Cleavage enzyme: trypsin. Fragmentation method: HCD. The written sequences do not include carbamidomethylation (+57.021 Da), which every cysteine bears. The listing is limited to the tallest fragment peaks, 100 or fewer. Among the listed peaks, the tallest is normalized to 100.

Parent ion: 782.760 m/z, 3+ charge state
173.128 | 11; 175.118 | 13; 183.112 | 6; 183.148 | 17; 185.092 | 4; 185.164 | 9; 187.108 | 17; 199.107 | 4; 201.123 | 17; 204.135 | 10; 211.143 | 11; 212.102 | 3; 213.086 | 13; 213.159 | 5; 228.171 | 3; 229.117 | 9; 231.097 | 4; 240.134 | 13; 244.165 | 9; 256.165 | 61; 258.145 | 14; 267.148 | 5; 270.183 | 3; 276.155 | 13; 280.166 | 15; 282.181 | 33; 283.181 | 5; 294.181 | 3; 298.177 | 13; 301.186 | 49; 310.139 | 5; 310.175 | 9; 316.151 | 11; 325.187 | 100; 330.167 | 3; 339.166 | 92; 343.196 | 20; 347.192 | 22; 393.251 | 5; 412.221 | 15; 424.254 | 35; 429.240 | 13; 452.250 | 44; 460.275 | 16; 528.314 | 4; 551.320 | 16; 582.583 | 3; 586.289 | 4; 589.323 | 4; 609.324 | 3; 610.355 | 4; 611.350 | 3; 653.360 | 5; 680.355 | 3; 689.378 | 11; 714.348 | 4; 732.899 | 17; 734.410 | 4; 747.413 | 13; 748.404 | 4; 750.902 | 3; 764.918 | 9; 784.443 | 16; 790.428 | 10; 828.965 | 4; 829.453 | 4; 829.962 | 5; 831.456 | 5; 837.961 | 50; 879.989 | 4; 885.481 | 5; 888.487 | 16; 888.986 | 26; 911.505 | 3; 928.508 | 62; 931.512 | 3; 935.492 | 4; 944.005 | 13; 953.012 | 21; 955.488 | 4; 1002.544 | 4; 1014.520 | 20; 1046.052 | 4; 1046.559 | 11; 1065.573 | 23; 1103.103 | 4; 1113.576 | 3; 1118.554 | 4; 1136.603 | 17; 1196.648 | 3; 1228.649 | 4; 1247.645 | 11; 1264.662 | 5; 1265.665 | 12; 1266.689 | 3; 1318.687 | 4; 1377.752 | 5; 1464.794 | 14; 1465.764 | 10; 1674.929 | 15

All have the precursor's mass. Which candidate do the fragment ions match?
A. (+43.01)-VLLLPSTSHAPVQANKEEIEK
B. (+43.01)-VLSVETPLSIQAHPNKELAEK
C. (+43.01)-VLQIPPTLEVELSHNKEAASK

Which one? B, (+43.01)-VLSVETPLSIQAHPNKELAEK. A count of matched b and y ions gives 3 for A, 22 for B and 3 for C.

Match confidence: 99%
Peak labels: LS-CO internal = 173.128, LS-H2O internal = 183.112, PL-CO internal = 183.148, SV internal = 187.108, TP internal = 199.107, LS internal = 201.123, PL internal = 211.143, PN internal = 212.102, ET-H2O internal = 213.086, a2 = 228.171, VE internal = 229.117, ET internal = 231.097, b2 = 256.165, y2-H2O = 258.145, y2 = 276.155, PLS-H2O internal = 280.166, PLS internal = 298.177, SVE internal = 316.151, b3-H2O = 325.187, y3-NH3 = 330.167, b3 = 343.196, y3 = 347.192, b4-H2O = 424.254, y4 = 460.275, y5 = 589.323, PLSIQA internal = 610.355, PNKELA internal = 653.360, y12^2+ = 689.378, y13^2+ = 732.899, y15-H2O^2+ = 828.965, y15-NH3^2+ = 829.453, y15-NH3^2+ 13C = 829.962, y7 = 831.456, y15^2+ = 837.961, y16^2+ = 888.487, y16^2+ 13C = 888.986, y8 = 928.508, b17-NH3^2+ = 935.492, b17^2+ = 944.005, y17^2+ = 953.012, y18^2+ = 1002.544, y19^2+ = 1046.052, y9 = 1065.573, y10 = 1136.603, y11-NH3 = 1247.645, y11 = 1264.662, y12 = 1377.752, y13 = 1464.794, y15 = 1674.929